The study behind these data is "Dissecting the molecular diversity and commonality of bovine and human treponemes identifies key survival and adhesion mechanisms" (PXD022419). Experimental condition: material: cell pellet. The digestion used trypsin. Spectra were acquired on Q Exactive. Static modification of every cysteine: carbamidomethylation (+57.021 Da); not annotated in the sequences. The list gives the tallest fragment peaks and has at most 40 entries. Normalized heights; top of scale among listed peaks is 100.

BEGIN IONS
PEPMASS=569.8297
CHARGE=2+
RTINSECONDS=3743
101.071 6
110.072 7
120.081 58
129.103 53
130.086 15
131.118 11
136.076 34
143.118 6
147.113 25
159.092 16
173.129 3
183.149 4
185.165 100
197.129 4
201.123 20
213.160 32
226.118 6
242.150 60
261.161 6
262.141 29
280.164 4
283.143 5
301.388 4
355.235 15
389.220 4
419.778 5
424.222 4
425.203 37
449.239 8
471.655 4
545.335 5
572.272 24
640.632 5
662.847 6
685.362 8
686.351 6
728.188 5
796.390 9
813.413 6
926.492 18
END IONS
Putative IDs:
- IVLQLFYDK (0.99)
Modified residues: none | Chemical formula: C56H87N11O14 | Mass error: +1.3 ppm | Intensity explained: 80% | Bond coverage: 7 of 8 | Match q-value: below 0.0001
Peak assignments: imm(Q) 101.071, imm(F) 120.081, y1-H2O 129.103, y1-NH3 130.086, imm(Y) 136.076, y1 147.113, a2 185.165, b2 213.160, internal LQ 242.150, internal LF 261.161, y2 262.141, internal LQL 355.235, internal QLF 389.220, internal LFY 424.222, y3 425.203, y4 572.272, y5 685.362, y6-NH3 796.390, y6 813.413, y7 926.492